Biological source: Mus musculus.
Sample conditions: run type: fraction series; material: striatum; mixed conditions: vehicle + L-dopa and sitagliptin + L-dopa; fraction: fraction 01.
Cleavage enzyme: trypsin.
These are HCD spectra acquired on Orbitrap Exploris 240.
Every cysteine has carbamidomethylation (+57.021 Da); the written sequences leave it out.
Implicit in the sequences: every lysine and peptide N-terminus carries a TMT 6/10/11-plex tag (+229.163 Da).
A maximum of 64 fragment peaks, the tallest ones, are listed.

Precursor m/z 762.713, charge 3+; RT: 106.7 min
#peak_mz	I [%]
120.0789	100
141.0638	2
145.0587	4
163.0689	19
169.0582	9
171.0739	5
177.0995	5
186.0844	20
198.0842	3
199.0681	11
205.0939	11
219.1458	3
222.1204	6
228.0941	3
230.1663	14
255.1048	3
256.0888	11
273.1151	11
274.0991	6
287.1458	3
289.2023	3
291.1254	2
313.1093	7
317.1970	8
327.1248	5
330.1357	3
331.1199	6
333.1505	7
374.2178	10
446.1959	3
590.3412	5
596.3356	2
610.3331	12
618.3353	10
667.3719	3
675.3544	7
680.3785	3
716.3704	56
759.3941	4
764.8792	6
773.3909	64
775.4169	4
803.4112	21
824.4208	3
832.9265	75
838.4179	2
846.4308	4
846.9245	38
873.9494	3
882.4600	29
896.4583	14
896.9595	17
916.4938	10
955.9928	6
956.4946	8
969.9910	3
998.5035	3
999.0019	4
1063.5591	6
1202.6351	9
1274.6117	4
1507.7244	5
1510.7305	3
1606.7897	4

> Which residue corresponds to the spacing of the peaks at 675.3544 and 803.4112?
A difference of 128.0568 is observed; it matches glutamine (Q), residue mass 128.0586.

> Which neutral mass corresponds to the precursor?
M = (m/z − 1.00728) × 3 = 2285.117 Da.

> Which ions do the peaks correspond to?
y2 +SG at 163.0689, y3 +Q at 291.1254, b1 +S at 317.1970, b2 +G at 374.2178, b4 +PF at 618.3353, b5 +G at 675.3544, b6 +Q at 803.4112, b7 +I at 916.4938, b8 +F at 1063.5591, b9^2+ +R at 610.3331, b11^2+ +PD at 716.3704, b12^2+ +N at 773.3909, b13^2+ +F at 846.9245, b14^2+ +V at 896.4583, b15^2+ +F at 969.9910, b16^2+ +G at 998.5035, y2-H2O at 145.0587, y3-H2O at 273.1151, y3-NH3 at 274.0991, y4-H2O at 330.1357, y4-NH3 at 331.1199, b9-NH3 at 1202.6351, b12-NH3^2+ at 764.8792, b13-NH3^2+ at 838.4179, a1 at 289.2023, a4 at 590.3412, a6 at 775.4169, FG-CO internal at 177.0995, GQ internal at 186.0844, FG internal at 205.0939, PDN internal at 327.1248, FGQ internal at 333.1505, imm F at 120.0789, tag ion at 230.1663, b14^2+ isotope at 896.9595, b16^2+ isotope at 999.0019

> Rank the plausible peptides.
SGPFGQIFRPDNFVFGQSG, 0.99